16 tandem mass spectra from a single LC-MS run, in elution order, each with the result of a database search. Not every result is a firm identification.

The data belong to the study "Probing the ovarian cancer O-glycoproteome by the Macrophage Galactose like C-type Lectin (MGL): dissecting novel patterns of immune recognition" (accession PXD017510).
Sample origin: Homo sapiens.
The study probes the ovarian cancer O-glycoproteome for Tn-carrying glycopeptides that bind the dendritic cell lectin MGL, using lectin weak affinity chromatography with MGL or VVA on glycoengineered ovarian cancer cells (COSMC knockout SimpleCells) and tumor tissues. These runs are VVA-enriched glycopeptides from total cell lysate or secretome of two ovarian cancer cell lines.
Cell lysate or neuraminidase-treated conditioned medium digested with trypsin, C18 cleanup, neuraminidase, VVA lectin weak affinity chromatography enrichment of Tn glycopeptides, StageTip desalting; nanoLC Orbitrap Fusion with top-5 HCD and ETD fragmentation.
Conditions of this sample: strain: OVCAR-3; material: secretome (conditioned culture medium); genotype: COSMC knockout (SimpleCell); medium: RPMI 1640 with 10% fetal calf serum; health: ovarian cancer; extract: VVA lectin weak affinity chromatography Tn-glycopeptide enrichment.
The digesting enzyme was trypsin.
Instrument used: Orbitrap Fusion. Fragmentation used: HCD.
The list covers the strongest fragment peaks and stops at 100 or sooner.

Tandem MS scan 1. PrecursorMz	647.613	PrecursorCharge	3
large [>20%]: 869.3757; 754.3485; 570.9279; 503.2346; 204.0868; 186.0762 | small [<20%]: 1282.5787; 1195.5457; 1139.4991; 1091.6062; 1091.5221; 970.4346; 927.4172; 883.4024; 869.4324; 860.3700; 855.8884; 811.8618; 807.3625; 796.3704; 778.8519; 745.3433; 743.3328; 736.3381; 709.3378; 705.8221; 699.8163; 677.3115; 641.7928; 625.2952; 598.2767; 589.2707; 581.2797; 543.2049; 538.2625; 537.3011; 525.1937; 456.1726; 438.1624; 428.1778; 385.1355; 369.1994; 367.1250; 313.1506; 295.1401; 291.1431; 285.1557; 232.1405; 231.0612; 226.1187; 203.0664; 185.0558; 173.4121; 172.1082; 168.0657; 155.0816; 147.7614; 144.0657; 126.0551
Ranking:
1. DDPGAS[HexNAc]PQSSSQPDHGR (leaning, 70%)
2. DDPGASPQS[HexNAc]SSQPDHGR (doubtful, 10%)
Too few site-determining ions to place the modification firmly.
Fragment ions for the leading candidate: 570.9279: y15+++, 598.2767: y11++, 581.2797: y5+, 369.1994: y3+, 1195.5457: y11+, 855.8884: y15++, 313.1506: int. PQS, 231.0612: b2+, 226.1187: int. PGA, 295.1401: int. PQS-H2O, 456.1726: b5+, 743.3328: y12++, 970.4346: y9+, 203.0664: a2+, 385.1355: b4+, 232.1405: y2+, 807.3625: y14++, 796.3704: y7+, 883.4024: y8+, 367.1250: b4-H2O+, 291.1431: y5++, 709.3378: y6+, 428.1778: a5+, 589.2707: y11-H2O++, 438.1624: b5-H2O+, 778.8519: y13++

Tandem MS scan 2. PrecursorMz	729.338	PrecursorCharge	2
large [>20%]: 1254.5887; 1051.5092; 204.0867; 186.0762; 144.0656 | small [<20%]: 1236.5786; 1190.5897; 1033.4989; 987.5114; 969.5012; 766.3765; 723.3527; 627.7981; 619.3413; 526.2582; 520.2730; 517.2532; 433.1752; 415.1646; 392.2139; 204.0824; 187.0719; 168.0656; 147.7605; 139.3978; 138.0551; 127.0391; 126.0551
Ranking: no confident match

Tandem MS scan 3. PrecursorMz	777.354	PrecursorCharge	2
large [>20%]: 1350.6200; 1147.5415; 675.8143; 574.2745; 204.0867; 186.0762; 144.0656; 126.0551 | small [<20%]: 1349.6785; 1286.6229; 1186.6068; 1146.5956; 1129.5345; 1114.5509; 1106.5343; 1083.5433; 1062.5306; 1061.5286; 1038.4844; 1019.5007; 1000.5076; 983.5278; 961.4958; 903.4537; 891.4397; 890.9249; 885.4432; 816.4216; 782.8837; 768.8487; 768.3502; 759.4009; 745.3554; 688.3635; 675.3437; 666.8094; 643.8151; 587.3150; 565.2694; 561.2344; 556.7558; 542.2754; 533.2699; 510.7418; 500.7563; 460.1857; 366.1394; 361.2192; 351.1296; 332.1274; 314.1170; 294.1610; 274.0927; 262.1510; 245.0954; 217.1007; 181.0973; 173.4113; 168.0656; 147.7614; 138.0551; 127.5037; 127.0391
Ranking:
1. M[Oxidation]PS[HexNAc]GAT[HexNAc]PEVSR (doubtful, 35%)
Fragment ions: 587.3150: y5+, 245.0954: b2+, 181.0973: b2-CH4SO+, 1019.5007: y8+, 745.3554: precursor-CH4SO++, 217.1007: a2+, 262.1510: y2+, 361.2192: y3+, 891.4397: y6+, 768.8487: precursor-H2O++ isotope, 768.3502: precursor-H2O++, 294.1610: y5++

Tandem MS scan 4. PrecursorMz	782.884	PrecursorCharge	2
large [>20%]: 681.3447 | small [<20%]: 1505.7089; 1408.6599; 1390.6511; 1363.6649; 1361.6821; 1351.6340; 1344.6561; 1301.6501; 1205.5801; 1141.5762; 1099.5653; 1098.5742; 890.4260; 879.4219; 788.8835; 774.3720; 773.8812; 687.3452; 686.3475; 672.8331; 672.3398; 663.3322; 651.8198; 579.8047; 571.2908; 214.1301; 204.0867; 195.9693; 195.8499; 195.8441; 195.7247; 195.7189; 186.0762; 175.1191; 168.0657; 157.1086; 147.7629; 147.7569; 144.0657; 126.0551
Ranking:
1. RGPAT[HexNAc]PGPS[HexNAc]YR (tentative, 40%)
Fragment ions: 774.3720: precursor-NH3++, 1408.6599: y10+, 157.1086: y1-H2O+, 175.1191: y1+, 879.4219: y6+, 773.8812: precursor-H2O++, 1390.6511: b10+, 214.1301: b2+, 1351.6340: y9+, 686.3475: b5+

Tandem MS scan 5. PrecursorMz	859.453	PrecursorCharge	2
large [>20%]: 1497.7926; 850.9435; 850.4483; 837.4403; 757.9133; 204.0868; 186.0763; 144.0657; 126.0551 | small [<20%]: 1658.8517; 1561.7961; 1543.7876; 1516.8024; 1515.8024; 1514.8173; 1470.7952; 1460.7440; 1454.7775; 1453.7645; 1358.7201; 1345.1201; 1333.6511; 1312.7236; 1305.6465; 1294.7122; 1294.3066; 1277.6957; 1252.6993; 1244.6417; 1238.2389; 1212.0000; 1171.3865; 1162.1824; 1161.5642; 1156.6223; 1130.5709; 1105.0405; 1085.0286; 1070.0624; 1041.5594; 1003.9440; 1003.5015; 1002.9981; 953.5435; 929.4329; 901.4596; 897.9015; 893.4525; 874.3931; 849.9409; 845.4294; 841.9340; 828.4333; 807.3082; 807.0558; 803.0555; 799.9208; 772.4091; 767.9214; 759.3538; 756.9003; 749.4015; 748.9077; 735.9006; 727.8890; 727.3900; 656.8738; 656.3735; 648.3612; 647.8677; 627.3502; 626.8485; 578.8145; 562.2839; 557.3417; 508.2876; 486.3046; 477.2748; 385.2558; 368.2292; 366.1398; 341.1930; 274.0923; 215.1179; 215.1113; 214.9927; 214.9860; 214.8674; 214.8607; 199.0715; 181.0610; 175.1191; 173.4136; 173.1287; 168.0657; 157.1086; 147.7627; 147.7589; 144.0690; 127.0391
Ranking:
1. RTT[HexNAc]PPTT[HexNAc]ATPIR (doubtful, 30%)
2. RTT[HexNAc]PPT[HexNAc]TATPIR (doubtful, 30%)
3. RT[HexNAc]TPPTT[HexNAc]ATPIR (doubtful, 5%)
4. RT[HexNAc]TPPT[HexNAc]TATPIR (doubtful, 5%)
Too few site-determining ions to place the modification firmly.
Fragment ions for the leading candidate: 850.9435: precursor-NH3++, 850.4483: precursor-H2O++, 175.1191: y1+, 1543.7876: b11+, 1156.6223: y9+, 368.2292: y3-NH3+, 1561.7961: y11+, 157.1086: y1-H2O+, 385.2558: y3+, 1333.6511: b9+, 562.2839: b3+, 578.8145: y9++, 1460.7440: y10+, 486.3046: y4+, 1305.6465: a9+, 1161.5642: b7+, 557.3417: y5+, 1041.5594: y8-H2O+

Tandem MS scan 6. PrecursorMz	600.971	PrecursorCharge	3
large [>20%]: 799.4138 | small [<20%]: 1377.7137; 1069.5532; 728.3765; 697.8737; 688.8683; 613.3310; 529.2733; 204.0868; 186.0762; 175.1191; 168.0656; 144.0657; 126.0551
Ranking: unassigned

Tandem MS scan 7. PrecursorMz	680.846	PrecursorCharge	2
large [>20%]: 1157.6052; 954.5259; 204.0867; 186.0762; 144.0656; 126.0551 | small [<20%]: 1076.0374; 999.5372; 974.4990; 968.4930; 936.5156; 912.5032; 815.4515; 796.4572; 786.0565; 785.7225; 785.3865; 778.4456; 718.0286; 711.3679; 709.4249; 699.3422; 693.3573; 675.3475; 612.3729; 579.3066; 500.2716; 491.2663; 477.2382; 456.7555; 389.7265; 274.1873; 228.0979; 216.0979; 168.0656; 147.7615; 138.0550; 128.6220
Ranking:
1. AS[HexNAc]SPPGT[HexNAc]LPK (doubtful, 35%)
Fragment ions: 456.7555: y7++, 491.2663: y8-H2O++, 912.5032: y7+, 815.4515: y6+, 500.2716: y8++, 999.5372: y8+

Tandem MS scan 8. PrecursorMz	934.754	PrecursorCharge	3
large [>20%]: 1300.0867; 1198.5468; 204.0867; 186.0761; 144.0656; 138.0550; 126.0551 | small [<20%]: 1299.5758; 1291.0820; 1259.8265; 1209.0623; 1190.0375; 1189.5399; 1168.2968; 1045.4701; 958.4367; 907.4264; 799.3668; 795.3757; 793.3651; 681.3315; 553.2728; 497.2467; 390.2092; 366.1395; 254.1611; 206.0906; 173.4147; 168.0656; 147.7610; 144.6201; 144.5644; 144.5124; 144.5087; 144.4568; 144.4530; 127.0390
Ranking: unidentified

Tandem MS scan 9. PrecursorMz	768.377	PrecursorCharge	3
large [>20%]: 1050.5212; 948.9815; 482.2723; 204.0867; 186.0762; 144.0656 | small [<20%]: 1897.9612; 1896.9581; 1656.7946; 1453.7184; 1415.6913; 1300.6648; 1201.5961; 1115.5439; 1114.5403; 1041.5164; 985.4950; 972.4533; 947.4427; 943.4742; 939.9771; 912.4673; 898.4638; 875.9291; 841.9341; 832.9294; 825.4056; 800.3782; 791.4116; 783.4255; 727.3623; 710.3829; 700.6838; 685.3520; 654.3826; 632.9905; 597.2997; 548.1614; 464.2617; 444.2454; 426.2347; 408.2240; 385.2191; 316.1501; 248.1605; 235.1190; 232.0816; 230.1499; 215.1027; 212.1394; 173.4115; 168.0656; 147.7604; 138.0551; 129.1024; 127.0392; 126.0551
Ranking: unidentified

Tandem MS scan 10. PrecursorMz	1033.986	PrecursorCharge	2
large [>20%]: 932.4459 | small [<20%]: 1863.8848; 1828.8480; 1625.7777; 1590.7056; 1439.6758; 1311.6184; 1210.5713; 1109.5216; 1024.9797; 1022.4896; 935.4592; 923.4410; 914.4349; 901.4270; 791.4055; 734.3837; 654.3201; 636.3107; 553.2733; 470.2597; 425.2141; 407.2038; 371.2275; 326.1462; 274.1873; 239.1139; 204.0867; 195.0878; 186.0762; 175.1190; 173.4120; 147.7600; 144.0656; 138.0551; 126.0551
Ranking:
1. HTSVQTT[HexNAc]SSGSGPFTDVR (leaning, 80%)
2. HTSVQT[HexNAc]TSSGSGPFTDVR (doubtful, 10%)
Too few site-determining ions to place the modification firmly.
Protein's organism: Homo sapiens
Fragment ions for the leading candidate: 274.1873: y2+, 239.1139: b2+, 1024.9797: precursor-H2O++, 407.2038: b4-H2O+, 553.2733: b5+, 1109.5216: y11+, 935.4592: y9+, 791.4055: y7+, 175.1190: y1+, 425.2141: b4+, 1022.4896: y10+, 654.3201: b6+, 636.3107: b6-H2O+, 326.1462: b3+, 734.3837: y6+, 1828.8480: y16+

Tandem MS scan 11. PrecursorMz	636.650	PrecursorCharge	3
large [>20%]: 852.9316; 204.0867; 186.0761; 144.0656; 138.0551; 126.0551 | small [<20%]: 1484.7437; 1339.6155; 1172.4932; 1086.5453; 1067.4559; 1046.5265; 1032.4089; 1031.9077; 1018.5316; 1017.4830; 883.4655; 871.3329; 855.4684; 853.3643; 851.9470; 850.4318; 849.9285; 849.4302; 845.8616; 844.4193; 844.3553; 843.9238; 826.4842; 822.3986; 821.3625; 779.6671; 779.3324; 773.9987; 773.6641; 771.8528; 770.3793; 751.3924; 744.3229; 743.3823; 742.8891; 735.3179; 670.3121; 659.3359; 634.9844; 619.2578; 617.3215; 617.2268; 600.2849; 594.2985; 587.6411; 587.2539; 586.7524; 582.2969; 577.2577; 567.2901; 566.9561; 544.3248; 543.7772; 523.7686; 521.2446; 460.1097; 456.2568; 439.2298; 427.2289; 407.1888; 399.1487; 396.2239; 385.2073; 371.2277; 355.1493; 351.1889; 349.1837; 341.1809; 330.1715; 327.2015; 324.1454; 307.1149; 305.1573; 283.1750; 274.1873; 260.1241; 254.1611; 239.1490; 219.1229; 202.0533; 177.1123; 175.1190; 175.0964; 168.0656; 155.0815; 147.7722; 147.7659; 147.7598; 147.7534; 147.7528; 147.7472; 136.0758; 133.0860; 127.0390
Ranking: not identified

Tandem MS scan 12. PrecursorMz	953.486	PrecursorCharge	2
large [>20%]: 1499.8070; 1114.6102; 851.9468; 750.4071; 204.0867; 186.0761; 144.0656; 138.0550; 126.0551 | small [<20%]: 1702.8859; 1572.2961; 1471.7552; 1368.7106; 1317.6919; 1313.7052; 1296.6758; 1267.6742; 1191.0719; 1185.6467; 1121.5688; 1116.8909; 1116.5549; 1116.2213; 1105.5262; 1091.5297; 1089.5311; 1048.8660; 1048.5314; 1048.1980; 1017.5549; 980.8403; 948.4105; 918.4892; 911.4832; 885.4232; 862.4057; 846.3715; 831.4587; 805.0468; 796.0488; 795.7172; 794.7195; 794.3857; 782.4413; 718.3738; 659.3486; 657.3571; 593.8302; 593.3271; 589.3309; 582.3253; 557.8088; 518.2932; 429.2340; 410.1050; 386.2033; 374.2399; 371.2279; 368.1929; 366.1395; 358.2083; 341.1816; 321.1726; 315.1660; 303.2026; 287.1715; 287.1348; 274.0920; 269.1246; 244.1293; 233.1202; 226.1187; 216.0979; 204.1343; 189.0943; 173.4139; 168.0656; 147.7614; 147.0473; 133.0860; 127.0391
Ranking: no peptide assigned

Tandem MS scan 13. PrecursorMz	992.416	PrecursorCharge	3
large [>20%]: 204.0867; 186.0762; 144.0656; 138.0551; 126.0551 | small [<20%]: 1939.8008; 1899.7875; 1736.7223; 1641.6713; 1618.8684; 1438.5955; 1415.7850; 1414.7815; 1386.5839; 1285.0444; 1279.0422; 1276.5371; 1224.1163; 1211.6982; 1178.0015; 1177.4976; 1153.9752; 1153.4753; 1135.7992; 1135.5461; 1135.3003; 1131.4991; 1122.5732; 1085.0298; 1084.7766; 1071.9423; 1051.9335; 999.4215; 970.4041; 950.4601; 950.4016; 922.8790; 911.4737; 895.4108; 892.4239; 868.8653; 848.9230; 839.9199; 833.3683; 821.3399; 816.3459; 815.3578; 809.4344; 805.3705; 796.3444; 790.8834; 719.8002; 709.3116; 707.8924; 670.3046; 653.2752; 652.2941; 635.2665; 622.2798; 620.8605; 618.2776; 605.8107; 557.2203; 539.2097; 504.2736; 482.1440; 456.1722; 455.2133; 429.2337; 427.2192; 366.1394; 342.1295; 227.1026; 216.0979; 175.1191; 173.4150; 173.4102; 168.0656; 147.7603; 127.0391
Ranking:
1. TNPEDIYPS[HexNAc]NPT[HexNAc]DDDVSSGSSSER (doubtful, 15%)
2. TNPEDIYPS[HexNAc]N[HexNAc]PTDDDVSSGSSSER (doubtful, 10%)
3. TNPEDIYPSN[HexNAc]PT[HexNAc]DDDVSSGSSSER (doubtful, 10%)
Too few site-determining ions to place the modification firmly.
Fragment ions for the leading candidate: 833.3683: b7+, 670.3046: b6+, 557.2203: b5+, 652.2941: b6-H2O+, 815.3578: b7-H2O+, 1071.9423: y17++, 796.3444: y8+, 539.2097: b5-H2O+, 653.2752: b6-NH3+, 816.3459: b7-NH3+, 216.0979: b2+, 1153.9752: y18++ isotope, 709.3116: y7+, 821.3399: y14++, 805.3705: a7+, 1641.6713: y14+, 622.2798: y6+, 1153.4753: y18++, 895.4108: y9+, 175.1191: y1+

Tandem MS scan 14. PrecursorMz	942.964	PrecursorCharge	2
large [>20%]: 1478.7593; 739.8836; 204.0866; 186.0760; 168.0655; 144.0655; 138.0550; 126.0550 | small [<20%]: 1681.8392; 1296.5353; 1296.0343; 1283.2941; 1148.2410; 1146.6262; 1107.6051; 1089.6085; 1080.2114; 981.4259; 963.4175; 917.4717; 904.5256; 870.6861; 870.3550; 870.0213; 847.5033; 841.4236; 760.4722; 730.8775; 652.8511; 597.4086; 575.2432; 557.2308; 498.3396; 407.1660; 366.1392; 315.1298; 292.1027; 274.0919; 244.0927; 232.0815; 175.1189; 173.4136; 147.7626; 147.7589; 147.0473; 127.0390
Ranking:
1. S[HexNAc]S[HexNAc]SAGGQGSYVPLLR (doubtful, 35%)
Fragment ions: 498.3396: y4+, 904.5256: y8+, 597.4086: y5+, 175.1189: y1+, 760.4722: y6+, 1146.6262: y11+, 847.5033: y7+, 652.8511: y13++, 1089.6085: y10+

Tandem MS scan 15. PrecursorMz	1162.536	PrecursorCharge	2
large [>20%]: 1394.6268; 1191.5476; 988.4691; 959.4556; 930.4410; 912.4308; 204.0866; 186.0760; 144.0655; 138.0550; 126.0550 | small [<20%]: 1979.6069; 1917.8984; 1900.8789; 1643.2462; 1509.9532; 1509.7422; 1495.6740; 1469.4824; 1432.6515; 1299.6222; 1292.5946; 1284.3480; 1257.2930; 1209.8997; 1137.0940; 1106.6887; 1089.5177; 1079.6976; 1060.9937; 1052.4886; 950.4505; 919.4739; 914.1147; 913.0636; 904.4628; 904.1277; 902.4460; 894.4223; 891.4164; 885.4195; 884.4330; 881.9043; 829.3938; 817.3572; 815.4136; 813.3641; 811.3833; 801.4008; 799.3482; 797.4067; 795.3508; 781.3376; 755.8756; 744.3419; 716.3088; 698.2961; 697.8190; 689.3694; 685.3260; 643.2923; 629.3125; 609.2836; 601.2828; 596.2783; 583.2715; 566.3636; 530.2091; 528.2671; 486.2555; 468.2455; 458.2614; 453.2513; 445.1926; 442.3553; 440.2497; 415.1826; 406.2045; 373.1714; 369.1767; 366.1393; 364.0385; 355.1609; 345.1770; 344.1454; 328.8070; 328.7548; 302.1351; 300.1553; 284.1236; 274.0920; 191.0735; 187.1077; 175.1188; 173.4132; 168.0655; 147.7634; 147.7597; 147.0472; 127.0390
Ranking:
1. SVDALDDLTPPST[HexNAc]AESGS[HexNAc]R (doubtful, 20%)
2. SVDALDDLTPPST[HexNAc]AES[HexNAc]GSR (doubtful, 20%)
3. SVDALDDLTPPS[HexNAc]T[HexNAc]AESGSR (doubtful, 20%)
4. SVDALDDLTPPS[HexNAc]TAESGS[HexNAc]R (doubtful, 15%)
Too few site-determining ions to place the modification firmly.
Fragment ions for the leading candidate: 930.4410: b9+, 1394.6268: y10+, 912.4308: b9-H2O+, 811.3833: b8-H2O+, 698.2961: b7-H2O+, 829.3938: b8+, 373.1714: b4+, 486.2555: b5+, 716.3088: b7+, 468.2455: b5-H2O+, 355.1609: b4-H2O+, 302.1351: b3+, 415.1826: int. DALD, 697.8190: y10++, 601.2828: b6+, 609.2836: y4+, 1495.6740: y11+, 902.4460: a9+, 344.1454: int. LDD, 345.1770: a4+, 187.1077: b2+, 445.1926: int. DDLT, 175.1188: y1+, 583.2715: b6-H2O+, 801.4008: a8+, 300.1553: int. DAL, 284.1236: b3-H2O+, 458.2614: a5+

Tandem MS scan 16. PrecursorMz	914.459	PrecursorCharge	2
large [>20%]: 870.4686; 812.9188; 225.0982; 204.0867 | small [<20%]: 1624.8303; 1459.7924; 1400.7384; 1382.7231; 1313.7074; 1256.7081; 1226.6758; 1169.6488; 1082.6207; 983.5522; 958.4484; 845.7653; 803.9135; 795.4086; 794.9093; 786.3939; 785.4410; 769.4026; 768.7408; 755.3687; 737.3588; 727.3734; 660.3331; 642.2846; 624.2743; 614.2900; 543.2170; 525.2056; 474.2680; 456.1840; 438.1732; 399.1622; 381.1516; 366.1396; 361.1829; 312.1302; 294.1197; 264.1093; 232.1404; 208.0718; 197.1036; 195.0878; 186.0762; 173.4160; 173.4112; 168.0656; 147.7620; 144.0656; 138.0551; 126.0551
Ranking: no reliable match